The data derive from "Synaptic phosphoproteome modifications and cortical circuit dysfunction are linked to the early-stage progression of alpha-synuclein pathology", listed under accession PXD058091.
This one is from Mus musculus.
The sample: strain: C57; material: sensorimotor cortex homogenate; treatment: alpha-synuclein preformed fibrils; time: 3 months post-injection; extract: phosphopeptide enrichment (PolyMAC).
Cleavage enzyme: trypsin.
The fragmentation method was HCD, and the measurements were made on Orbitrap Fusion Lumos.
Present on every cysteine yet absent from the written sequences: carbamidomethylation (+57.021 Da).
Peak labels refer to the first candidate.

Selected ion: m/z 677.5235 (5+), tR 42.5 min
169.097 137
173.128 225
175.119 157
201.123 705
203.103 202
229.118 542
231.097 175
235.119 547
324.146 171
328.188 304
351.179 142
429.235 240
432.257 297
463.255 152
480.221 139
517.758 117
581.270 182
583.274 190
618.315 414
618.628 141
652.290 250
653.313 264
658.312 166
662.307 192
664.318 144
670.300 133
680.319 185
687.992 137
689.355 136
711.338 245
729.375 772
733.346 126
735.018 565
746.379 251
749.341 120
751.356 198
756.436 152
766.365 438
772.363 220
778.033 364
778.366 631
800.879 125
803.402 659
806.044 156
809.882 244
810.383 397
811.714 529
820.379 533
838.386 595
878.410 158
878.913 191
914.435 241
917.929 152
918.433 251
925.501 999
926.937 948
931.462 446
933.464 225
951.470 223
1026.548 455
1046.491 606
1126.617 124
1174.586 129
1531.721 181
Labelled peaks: y1+ +R (175.119) | y4+ +GLS (432.257) | y6+ +GE (618.315) | y7+ +A (689.355) | y8+ +G (746.379) | y9+ +G (803.402) | y10+ +Q (931.462) | y11+ +D (1046.491) | y12+ +K (1174.586) | y13++ +M (653.313) | y16++ +SPE (809.882) | y17++ +H (878.410) | y21+++ (711.338) | y22+++ +A (735.018) | y23+++ +E (778.033) | y24+++ +T (811.714) | b2+ +AP (169.097) | b6+ (680.319) | b7+ +A (751.356) | b8+ +S (838.386) | b9+ +L (951.470) | b15+ (1531.721) | b15++ (766.365) | b18++ +PHS (926.937) | y10-NH3+ (914.435) | y16-H2O++ (800.879) | y18-NH3++ (918.433) | b7-H2O+ (733.346) | b8-H2O+ (820.379) | b9-H2O+ (933.464) | b10-H2O++ (517.758) | b18-H2O++ (917.929) | internal-SL-CO (173.128) | internal-SL (201.123) | internal-TE-CO (203.103) | internal-TE (231.097) | internal-PH (235.119) | internal-HW (324.146) | internal-AAAH (351.179) | y23+++ iso1 (778.366) | y16++ iso1 (810.383) | y17++ iso1 (878.913)
Top hit: APHWTSASLTEAAAHPHSPEMKDQGGAGEGLSR
Confidence in the match: 99%
Modifications: none
Formula: C143H219N45O49S
Taxon: Mus musculus
Precursor neutral mass: 3382.581 Da
Apparently also in the isolation window: DIVTPVPQEEVK [z=2] - b2+ (229.118) | b3+ (328.188) | b4+ (429.235) | y6+ (729.375) | y8+ (925.501) | y9+ (1026.548)